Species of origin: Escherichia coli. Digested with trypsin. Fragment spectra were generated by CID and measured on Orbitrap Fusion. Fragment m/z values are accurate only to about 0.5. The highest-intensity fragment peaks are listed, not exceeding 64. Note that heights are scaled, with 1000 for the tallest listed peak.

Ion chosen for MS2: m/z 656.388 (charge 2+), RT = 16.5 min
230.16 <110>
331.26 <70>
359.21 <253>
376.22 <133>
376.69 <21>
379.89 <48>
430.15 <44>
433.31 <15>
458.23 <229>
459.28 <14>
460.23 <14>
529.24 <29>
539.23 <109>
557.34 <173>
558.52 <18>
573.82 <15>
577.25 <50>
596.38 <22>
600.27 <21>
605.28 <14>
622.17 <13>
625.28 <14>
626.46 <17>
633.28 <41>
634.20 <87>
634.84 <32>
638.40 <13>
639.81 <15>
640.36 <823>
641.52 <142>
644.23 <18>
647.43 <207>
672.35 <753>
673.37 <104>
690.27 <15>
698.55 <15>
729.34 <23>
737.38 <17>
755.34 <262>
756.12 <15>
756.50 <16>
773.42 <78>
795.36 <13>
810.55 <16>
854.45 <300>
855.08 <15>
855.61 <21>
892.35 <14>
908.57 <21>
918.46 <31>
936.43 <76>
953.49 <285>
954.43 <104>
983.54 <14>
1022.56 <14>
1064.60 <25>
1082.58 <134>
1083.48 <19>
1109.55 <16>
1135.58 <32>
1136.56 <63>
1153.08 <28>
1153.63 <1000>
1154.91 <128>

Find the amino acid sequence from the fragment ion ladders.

A precursor at m/z 656.388 with charge 2+ means a neutral mass of 1310.761 Da.

From a start of water plus a proton (19.018), the y ions read from the C-terminal end:
y1 376.22: +357.20 = K(+229.16)
y3 640.36: +264.14 = a gap (could be T + Y, in either order)
y4 755.34: +114.98 = D
y5 854.45: +99.11 = V
y6 953.49: +99.04 = V
Final y -> MH+: 358.28 = E with the terminal +229.16

b series read N-terminus first; origin at a proton (1.007):
b1 359.21: +358.20 = E with the terminal +229.16
b2 458.23: +99.02 = V
b3 557.34: +99.11 = V
b4 672.35: +115.01 = D
b5 773.42: +101.07 = T
b6 936.43: +163.01 = Y
From the last b ion up to MH+ less water: 357.33 = K(+229.16)

Matched to [TMT6plex]-EVVDTYK[TMT6plex], 1310.749 Da calc.

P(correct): 99%
Explained peaks: 376.22 y1, 640.36 y3, 755.34 y4, 854.45 y5, 953.49 y6, 359.21 b1, 458.23 b2, 557.34 b3, 672.35 b4, 773.42 b5, 936.43 b6, 918.46 b6-18, 331.26 a1, 430.15 a2, 529.24 a3, 539.23 y2 or b3-18, 647.43 precursor-18^2+, 459.28 b2 isotope, 558.52 b3 isotope, 641.52 y3 isotope, 673.37 b4 isotope, 954.43 y6 isotope